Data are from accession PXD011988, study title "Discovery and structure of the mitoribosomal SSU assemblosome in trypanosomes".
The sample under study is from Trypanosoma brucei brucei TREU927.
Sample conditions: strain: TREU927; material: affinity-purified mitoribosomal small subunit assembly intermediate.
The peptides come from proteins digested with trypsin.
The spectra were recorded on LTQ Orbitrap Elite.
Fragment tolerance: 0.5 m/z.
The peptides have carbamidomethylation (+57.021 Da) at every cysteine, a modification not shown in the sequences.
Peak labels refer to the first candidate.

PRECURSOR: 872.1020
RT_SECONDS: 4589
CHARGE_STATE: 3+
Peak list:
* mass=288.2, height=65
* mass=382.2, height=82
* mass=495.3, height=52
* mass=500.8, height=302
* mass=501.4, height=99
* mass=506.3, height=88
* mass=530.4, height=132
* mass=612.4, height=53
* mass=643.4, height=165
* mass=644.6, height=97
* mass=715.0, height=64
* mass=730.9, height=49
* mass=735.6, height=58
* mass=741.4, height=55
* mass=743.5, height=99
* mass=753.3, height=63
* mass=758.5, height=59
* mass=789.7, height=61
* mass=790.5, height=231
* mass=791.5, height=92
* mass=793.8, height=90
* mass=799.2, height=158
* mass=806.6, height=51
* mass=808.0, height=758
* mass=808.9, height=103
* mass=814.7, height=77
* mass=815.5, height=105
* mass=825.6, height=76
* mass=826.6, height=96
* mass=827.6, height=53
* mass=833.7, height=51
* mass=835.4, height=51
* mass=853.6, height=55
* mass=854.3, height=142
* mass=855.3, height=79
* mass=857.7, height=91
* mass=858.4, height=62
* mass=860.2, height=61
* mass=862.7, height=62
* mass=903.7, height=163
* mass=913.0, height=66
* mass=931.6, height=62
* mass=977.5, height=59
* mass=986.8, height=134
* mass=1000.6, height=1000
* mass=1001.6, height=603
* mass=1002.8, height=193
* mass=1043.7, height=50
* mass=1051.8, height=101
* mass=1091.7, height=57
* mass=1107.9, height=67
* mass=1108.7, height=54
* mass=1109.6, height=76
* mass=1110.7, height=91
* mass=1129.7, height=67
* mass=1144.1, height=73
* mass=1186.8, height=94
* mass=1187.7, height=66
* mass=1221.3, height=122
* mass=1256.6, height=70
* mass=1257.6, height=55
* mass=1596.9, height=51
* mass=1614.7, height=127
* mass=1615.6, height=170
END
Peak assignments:
| m/z | ion |
|---|---|
| 1000.6 | y8 |
| 808.0 | b15 2+ |
| 1001.6 | y8 M+1 |
| 500.8 | y8 2+ |
| 790.5 | y6 |
| 643.4 | y5 |
| 903.7 | y7 |
| 986.8 | b18 2+ |
| 530.4 | y4 |
| 1614.7 | b15 |
| 1051.8 | y18 2+ |
| 743.5 | b14 2+ |
| 1186.8 | y10 |
| 791.5 | y6 M+1 |
| 382.2 | b4-H2O |
| 1109.6 | b10 |
| 1256.6 | b11 |
| 1129.7 | y9 |
| 913.0 | b17 2+ |
| 1187.7 | y10 M+1 |
| 288.2 | y2 |
| 715.0 | b13 2+ |
| 753.3 | y13 2+ |
| 931.6 | b9-H2O |
| 977.5 | b18-H2O 2+ |
| 741.4 | b7 |
| 1257.6 | b11 M+1 |
| 612.4 | b6 |
| 495.3 | b5-H2O |
| 833.7 | y14 2+ |
Candidate: EAQALVEHACFGN(deam)GEPLFLELLR - very likely, 90%
Matched intensity: 64% | Bond coverage: 14 of 22 | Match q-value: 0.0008 | Organism: Trypanosoma brucei | Order not fixed by the main ion series: E1-L5, H8-A9, G12-N13, E20-L21, L22-R23